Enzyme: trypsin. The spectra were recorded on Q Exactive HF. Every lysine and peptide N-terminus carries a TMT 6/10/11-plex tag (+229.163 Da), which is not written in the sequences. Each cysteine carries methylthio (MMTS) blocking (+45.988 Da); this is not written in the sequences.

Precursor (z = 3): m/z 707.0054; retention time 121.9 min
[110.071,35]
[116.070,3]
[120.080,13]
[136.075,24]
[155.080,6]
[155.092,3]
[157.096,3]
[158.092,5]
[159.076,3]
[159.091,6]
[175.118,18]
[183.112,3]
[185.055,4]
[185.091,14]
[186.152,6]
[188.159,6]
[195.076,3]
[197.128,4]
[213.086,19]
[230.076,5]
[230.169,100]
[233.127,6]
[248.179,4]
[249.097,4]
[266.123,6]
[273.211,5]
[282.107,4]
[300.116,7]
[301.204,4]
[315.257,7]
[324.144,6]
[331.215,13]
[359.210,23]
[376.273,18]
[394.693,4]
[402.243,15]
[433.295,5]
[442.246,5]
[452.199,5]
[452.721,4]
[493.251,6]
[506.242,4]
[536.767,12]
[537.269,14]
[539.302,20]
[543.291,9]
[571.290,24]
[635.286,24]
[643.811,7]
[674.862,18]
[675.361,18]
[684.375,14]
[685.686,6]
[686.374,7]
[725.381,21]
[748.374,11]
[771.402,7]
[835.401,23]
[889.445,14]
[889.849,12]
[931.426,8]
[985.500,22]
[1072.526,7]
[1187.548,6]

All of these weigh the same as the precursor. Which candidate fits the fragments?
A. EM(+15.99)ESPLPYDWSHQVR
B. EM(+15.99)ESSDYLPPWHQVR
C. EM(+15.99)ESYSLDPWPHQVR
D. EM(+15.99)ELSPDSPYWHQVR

Candidate D. A count of matched b and y ions gives 7 for A, 7 for B, 6 for C and 14 for D.

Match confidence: 0.99
Fragment assignments: 175.118 (y1 +R), 402.243 (y3 +QV), 539.302 (y4 +H), 725.381 (y5 +W), 985.500 (y7 +PY), 493.251 (y7++), 1072.526 (y8 +S), 536.767 (y8++), 1187.548 (y9 +D), 359.210 (b1 +E), 506.242 (b2 +M(+15.99)), 635.286 (b3 +E), 748.374 (b4 +L), 835.401 (b5 +S), 158.092 (y1-NH3), 442.246 (b2-CH4SO), 571.290 (b3-CH4SO), 684.375 (b4-CH4SO), 771.402 (b5-CH4SO), 331.215 (a1), 282.107 (int. SPD-H2O), 300.116 (int. SPD), 452.199 (int. WHQ), 110.071 (immonium H), 136.075 (immonium Y), 159.091 (immonium W), 230.169 (intact tag), 537.269 (y8++ isotope)